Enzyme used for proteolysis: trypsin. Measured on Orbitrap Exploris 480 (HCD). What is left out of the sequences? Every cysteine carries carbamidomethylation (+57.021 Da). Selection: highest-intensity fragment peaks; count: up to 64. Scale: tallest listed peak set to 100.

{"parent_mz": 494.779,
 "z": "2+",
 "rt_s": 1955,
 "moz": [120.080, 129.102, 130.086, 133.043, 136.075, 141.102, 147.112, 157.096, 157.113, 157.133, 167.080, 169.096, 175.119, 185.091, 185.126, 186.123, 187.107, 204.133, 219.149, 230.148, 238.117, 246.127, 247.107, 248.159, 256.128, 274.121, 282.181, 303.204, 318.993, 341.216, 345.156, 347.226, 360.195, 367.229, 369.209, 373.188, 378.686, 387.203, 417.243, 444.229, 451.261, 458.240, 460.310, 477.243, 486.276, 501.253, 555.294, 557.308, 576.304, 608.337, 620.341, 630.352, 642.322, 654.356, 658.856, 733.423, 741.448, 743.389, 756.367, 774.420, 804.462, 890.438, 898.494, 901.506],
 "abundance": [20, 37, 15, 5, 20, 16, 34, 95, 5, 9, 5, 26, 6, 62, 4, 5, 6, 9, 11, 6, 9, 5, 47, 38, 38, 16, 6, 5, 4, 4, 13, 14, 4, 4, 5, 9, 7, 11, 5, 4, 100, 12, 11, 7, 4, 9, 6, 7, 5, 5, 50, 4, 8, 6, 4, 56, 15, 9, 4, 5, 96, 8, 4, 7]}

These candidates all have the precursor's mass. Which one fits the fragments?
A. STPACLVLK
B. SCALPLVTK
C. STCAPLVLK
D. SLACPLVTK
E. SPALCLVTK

E

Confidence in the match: 99%
Peak assignments:
129.10  y1-H2O
130.09  y1-NH3
133.04  imm C(cam)
141.10  internal-PA-CO
147.11  y1
157.10  a2
157.13  internal-AL-CO
167.08  b2-H2O
169.10  internal-PA
185.09  b2
185.13  internal-AL
230.15  y2-H2O
238.12  b3-H2O
246.13  internal-LC-CO
248.16  y2
256.13  b3
274.12  internal-LC
282.18  internal-PAL
341.22  a4
345.16  internal-ALC
347.23  y3
369.21  b4
373.19  internal-CLV
387.20  internal-LCL
451.26  y8 2+
458.24  internal-ALCL
460.31  y4
555.29  internal-PALCL
620.34  y5
642.32  b6
654.36  internal-PALCLV
733.42  y6
804.46  y7
901.51  y8